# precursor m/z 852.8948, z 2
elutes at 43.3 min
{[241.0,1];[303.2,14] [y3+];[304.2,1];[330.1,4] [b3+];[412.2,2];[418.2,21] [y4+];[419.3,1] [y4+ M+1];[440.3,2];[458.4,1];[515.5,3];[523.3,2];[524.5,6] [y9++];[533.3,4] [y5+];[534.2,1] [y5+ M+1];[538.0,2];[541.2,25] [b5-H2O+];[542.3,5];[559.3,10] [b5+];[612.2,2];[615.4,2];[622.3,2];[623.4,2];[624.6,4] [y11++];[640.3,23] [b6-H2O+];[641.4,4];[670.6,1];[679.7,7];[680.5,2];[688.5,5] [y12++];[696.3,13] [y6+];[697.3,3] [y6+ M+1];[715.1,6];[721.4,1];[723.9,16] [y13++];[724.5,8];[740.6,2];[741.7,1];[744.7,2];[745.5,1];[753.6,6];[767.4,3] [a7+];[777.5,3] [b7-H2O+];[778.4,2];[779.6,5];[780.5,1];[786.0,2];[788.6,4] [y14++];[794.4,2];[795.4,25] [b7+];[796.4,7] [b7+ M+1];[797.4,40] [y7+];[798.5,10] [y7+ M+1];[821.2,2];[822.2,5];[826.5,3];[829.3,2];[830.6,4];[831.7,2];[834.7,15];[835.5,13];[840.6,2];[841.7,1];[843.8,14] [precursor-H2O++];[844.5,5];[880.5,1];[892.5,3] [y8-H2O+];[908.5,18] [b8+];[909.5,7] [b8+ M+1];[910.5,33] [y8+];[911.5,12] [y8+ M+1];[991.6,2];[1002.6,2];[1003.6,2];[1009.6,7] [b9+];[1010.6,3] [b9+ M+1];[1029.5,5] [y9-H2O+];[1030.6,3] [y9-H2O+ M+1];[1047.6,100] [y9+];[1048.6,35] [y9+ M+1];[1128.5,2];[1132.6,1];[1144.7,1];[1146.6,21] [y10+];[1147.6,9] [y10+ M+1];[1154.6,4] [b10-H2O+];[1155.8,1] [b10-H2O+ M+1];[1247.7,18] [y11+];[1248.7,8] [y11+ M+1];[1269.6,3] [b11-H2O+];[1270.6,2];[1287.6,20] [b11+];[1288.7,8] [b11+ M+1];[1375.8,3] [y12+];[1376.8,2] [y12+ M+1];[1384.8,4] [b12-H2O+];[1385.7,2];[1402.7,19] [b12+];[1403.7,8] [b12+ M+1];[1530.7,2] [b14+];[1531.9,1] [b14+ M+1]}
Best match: [Acetyl]-SEAQTVHLTYDDGAR
Confidence: high, 99%
Modified residues: acetylation on the N-terminus; Monoisotopic mass: 1703.7751 Da; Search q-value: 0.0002; Neutral mass: 1703.775 Da; Stretches of unproven order: G13-A14

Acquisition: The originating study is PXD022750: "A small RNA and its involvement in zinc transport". The sample material stems from Haloferax volcanii. Conditions of this sample: strain: H66; genotype: wild type; material: cells; extract: cytosolic fraction; medium: Hv-Ca medium with uracil; time: exponential phase (OD650 0.6-0.74). Digestion enzyme: trypsin. The measurements used LTQ Orbitrap Velos as the mass spectrometer and CID for fragmentation. Fragments were measured at unit resolution, so match them within 0.5 m/z.